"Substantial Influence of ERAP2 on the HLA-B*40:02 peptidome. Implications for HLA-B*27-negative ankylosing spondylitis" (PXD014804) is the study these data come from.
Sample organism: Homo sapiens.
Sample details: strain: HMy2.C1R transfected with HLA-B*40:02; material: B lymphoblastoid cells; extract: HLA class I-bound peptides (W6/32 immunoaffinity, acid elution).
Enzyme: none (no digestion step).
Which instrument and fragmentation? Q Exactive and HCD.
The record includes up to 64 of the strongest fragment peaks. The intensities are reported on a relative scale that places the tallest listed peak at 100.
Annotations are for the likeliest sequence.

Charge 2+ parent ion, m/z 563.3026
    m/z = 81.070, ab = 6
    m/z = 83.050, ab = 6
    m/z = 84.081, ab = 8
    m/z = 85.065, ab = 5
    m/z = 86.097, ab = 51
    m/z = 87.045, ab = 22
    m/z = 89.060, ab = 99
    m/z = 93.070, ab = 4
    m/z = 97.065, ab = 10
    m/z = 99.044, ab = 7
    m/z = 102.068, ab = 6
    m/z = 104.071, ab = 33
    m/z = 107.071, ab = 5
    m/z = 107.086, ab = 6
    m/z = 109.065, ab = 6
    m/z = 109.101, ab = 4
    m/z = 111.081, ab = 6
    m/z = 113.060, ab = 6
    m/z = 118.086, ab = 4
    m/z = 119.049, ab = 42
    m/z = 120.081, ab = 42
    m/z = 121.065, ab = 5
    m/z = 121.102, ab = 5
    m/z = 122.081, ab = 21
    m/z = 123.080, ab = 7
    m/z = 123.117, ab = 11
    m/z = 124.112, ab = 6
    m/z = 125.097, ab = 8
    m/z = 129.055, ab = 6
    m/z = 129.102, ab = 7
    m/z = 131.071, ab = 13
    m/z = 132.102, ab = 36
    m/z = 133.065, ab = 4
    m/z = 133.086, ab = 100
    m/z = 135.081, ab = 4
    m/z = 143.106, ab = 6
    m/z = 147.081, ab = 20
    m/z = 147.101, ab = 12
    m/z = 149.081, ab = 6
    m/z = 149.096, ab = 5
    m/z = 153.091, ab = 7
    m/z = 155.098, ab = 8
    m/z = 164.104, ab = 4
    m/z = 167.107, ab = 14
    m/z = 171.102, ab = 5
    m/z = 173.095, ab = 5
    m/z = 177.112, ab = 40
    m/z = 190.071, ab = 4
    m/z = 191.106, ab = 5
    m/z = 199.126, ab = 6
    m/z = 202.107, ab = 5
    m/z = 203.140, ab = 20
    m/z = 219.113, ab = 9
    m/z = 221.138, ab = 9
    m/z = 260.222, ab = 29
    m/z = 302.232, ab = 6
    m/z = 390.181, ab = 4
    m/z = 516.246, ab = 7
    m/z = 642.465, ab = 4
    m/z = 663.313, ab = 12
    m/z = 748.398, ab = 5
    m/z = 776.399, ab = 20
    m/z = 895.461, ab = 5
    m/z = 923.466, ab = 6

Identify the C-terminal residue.
Leucine or isoleucine, i.e. L/I.

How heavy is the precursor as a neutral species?
1124.591 Da, where the mass equals 2 times (m/z − 1.00728).

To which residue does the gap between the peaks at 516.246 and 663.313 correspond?
A gap of 147.067 fits phenylalanine (F), residue mass 147.068.

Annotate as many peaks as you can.
84.08 K-NH3 immonium | 86.10 L/I immonium | 120.08 F immonium | 132.10 y(1) | 203.14 y(2) | 516.25 b(4) | 663.31 b(5) | 748.40 a(6) | 776.40 b(6) | 923.47 b(7)

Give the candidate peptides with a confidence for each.
(pyro)-QEKFFIFAL
Confidence: high

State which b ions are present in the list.
b4, b5, b6 and b7.

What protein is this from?
E3 SUMO-protein ligase PIAS2 (PIAS2, O75928), residues 175 to 183.

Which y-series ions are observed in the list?
y1 and y2.